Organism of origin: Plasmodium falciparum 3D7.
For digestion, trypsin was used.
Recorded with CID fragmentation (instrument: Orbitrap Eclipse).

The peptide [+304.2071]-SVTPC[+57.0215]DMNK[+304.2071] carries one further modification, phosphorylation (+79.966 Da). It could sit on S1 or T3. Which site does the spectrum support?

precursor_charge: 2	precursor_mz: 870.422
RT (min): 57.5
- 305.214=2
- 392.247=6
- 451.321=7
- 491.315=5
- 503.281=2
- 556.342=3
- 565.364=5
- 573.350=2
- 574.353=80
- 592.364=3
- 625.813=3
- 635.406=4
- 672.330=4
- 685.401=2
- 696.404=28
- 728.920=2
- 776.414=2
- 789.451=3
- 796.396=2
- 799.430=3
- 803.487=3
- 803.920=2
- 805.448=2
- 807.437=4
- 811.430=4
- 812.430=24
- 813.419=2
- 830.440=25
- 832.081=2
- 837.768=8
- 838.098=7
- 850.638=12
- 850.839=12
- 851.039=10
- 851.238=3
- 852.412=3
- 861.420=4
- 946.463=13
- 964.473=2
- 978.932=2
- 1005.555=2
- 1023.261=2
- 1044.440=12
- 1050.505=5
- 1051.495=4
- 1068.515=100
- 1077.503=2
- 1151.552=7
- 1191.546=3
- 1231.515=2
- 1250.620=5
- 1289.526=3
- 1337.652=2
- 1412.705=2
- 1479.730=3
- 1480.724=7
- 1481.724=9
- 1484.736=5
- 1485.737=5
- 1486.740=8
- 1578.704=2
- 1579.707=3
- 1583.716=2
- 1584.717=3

The signal assigned to b1 at 392.247 and b2 at 491.315 is compatible with T3 and not with S1. T3 is the site: [+304.2071]-SVT[+79.9663]PC[+57.0215]DMNK[+304.2071].

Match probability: 99%
Assigned peaks:
ion	m/z
intact tag	305.214
b1	392.247
y1	451.321
b2	491.315
y2	565.364
b3-H3PO4	574.353
y8-H3PO4++	625.813
b3	672.330
y3	696.404
y4	811.430
parent-H2O++	861.420
b6-H3PO4	946.463
b6	1044.440
y6-H2O	1050.505
y6-NH3	1051.495
y6	1068.515
b7-H3PO4	1077.503
y7-H3PO4	1151.552
b8-H3PO4	1191.546
y7-H2O	1231.515
y8-H3PO4	1250.620
b8	1289.526